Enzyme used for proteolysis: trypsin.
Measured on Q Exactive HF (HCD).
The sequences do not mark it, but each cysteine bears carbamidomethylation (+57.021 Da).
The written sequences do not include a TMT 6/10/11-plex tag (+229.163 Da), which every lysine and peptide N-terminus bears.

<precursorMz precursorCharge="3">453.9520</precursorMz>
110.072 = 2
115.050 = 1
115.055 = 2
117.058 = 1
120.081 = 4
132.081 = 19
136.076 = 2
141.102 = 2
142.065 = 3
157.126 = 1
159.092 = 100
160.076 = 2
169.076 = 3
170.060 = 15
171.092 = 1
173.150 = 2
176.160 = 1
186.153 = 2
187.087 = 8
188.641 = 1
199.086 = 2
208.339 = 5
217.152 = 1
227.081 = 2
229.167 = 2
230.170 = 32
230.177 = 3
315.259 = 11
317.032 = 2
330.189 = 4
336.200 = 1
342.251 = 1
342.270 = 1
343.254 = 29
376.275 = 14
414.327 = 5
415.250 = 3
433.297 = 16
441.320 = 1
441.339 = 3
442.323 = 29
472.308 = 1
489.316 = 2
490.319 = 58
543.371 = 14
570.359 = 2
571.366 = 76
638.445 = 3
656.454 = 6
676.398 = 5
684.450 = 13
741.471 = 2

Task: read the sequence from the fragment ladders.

Precursor (3+) at m/z 453.9520: neutral mass 1358.834 Da.

Starting from water plus a proton (19.018), the y series reads from the C-terminus:
y1 376.275: +357.257 = K(+229.16)
y2 433.297: +57.022 = G
y3 490.319: +57.022 = G
y4 676.398: +186.079 = W
Last y ion to whole peptide (MH+): 683.44 = an open gap

b ions read from the N-terminal end; the starting point is a proton (1.007):
b1 343.254: +342.247 = L/I with the terminal +229.16
b2 442.323: +99.069 = V
b3 571.366: +129.043 = E
b4 684.450: +113.084 = L/I

The matched peptide reads LVELWGGK and has a calculated mass of 1358.833 Da. The masses do not tell L from I, so that choice is not read from the ladders.

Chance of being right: 0.99
Ions assigned: 376.275: y1 +K; 188.641: y1++; 433.297: y2 +G; 217.152: y2++; 490.319: y3 +G; 676.398: y4 +W; 343.254: b1 +L; 442.323: b2 +V; 571.366: b3 +E; 684.450: b4 +L; 472.308: y3-H2O; 330.189: y4-NH3++; 315.259: a1; 414.327: a2; 543.371: a3; 656.454: a4; 115.050: internal GG; 159.092: imm W; 230.170: cleaved tag